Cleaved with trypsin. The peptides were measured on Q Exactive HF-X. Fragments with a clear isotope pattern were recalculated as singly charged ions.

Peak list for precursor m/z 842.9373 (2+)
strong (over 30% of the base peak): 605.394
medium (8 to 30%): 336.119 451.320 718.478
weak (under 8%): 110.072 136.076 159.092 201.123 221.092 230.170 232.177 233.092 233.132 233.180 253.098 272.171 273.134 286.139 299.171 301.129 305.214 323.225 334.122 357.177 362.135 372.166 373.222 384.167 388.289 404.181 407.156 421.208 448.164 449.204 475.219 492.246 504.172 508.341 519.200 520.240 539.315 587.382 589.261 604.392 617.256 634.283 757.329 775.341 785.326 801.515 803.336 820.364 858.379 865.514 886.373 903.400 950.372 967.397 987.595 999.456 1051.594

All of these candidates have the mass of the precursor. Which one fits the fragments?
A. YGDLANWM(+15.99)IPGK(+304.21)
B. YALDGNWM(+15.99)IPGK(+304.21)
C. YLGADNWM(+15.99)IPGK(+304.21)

Candidate A: YGDLANWM(+15.99)IPGK(+304.21).

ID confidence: very high, 99%
Matched peaks: imm(Y) 136.076 | imm(W) 159.092 | b(2) 221.092 | int(NW-CO) 273.134 | int(GDL) 286.139 | int(LAN) 299.171 | int(NW) 301.129 | whole tag 305.214 | int(WM(+15.99)) 334.122 | b(3) 336.119 | int(GDLA) 357.177 | int(ANW) 372.166 | a(4) 421.208 | int(NWM(+15.99)) 448.164 | b(4) 449.204 | y(1) 451.320 | a(5) 492.246 | y(2) 508.341 | int(ANWM(+15.99)) 519.200 | b(5) 520.240 | y(3)-H2O 587.382 | y(3) 605.394 | b(6)-NH3 617.256 | b(6) 634.283 | y(4) 718.478 | y(5)-CH4SO 801.515 | b(7)-NH3 803.336 | b(7) 820.364 | y(5) 865.514 | b(8)-CH4SO 903.400 | b(8)-NH3 950.372 | b(8) 967.397 | y(6)-CH4SO 987.595 | y(6) 1051.594